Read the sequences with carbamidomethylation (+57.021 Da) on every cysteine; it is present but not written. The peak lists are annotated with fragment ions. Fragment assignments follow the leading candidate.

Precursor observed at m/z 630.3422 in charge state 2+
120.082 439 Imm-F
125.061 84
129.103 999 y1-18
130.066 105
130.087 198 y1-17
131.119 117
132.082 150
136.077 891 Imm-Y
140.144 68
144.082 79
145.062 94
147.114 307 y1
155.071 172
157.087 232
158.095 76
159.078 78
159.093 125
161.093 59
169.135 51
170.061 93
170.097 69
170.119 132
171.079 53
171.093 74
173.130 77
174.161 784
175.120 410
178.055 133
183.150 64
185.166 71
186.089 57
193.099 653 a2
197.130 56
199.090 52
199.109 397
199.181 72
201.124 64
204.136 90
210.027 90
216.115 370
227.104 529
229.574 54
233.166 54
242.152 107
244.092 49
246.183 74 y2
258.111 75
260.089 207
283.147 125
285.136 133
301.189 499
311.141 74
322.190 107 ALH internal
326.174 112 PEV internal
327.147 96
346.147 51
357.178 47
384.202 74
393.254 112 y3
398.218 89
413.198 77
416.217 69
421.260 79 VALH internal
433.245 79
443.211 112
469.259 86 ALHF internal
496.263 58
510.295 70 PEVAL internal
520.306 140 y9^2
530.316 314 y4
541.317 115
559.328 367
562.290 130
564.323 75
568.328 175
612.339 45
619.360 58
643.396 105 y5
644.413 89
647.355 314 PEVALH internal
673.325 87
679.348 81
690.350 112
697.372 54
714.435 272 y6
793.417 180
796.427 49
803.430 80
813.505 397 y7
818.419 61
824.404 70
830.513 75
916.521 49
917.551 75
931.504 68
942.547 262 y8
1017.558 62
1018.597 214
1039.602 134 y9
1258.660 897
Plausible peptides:
#1 GYPEVALHFVK | very strong, 99%
Molecular formula: C61H90N14O15
Explained intensity: 36%
Protein's organism: Homo sapiens
Order taken from the database: G1-Y2

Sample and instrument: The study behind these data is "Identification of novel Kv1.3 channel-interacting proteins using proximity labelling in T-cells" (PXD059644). Sample species: Homo sapiens. The sample was digested using trypsin. The peptides were measured on Q Exactive. Multiply charged fragments may be listed at their singly charged m/z, since the data were charge-deconvoluted.